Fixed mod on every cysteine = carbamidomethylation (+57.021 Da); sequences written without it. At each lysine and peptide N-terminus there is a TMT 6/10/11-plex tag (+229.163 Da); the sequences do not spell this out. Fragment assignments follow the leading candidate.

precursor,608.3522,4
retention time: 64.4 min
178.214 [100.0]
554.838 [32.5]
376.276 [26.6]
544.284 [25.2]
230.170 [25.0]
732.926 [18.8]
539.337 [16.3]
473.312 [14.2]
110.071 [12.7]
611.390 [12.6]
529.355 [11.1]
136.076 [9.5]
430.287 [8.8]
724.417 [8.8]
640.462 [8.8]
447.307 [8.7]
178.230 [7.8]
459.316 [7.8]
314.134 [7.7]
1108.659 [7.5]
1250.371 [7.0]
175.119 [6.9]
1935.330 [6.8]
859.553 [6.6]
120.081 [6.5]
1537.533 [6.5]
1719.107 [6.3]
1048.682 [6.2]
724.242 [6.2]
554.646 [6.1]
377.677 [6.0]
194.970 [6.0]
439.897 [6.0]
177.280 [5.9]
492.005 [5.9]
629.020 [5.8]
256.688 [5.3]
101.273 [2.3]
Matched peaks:
376.276 → y1
539.337 → y2
724.417 → y4
473.312 → b5++
1108.659 → b6
554.838 → b6++
611.390 → b7++
732.926 → b9++
136.076 → Y immonium
230.170 → intact tag
Candidates, best first:
  KVTSAYLQDIENAYK (confidence 99%)
Mods: only the fixed ones
Calculated mass: 2429.3775 Da
Mass error: +0.9 ppm
Explained intensity: 36%
Bond coverage: 7 of 14
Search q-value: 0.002
From protein: NADH dehydrogenase [ubiquinone] 1 alpha subcomplex subunit 10, mitochondrial (Ndufa10, Q99LC3)
Measured neutral mass: 2429.380 Da
Cleavage: one end was not made by the enzyme
Residues the ladder does not order: K1-A5, Q8-D9, I10-E11, N12-A13

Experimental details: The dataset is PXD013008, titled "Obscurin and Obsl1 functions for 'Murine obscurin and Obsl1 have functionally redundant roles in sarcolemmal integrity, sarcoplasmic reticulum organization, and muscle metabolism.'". The sample analysed here came from Mus musculus. The sample: run type: fraction series; material: tibialis anterior muscle. enzyme=trypsin. These are HCD spectra acquired on LTQ Orbitrap Elite.